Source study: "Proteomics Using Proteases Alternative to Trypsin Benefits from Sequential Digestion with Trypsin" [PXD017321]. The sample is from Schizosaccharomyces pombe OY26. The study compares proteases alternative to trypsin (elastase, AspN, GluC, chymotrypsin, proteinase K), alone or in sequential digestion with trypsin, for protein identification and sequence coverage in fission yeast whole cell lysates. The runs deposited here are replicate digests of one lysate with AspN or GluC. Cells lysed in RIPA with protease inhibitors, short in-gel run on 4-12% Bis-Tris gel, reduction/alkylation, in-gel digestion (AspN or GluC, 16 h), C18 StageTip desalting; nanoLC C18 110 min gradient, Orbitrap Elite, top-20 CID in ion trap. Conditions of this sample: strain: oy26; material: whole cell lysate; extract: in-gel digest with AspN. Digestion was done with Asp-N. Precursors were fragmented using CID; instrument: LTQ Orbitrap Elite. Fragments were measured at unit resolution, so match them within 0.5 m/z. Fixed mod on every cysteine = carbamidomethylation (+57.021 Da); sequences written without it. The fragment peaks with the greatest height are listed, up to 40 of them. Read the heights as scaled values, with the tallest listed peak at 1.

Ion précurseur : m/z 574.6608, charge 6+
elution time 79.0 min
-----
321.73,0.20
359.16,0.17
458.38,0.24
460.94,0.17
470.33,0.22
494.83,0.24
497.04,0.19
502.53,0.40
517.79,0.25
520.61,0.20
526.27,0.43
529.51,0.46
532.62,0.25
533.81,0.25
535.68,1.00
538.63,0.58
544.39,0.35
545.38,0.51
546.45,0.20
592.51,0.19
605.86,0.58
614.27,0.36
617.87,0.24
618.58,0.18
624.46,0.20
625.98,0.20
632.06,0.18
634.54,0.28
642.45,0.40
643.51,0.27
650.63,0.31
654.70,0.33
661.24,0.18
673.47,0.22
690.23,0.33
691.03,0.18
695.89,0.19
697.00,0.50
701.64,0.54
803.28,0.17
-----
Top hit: DRPYTRERAVYPVPLLKERKFWPSVARL
Confidence in the match: 90%
Chemical formula: C160H252N46O39
Calculated monoisotopic mass: 3441.9150 Da
Cleavages seen: 5 of 27
From protein: Putative glycine dehydrogenase (decarboxylating), mitochondrial (gcv2, Q09785)
Protein positions: 987-1014
Peak annotations: 359.16 y3, 458.38 y4, 545.38 y5, 642.45 y6, 321.73 y6++, 614.27 y15+++, 624.46 y6-H2O, 546.45 y5 M+1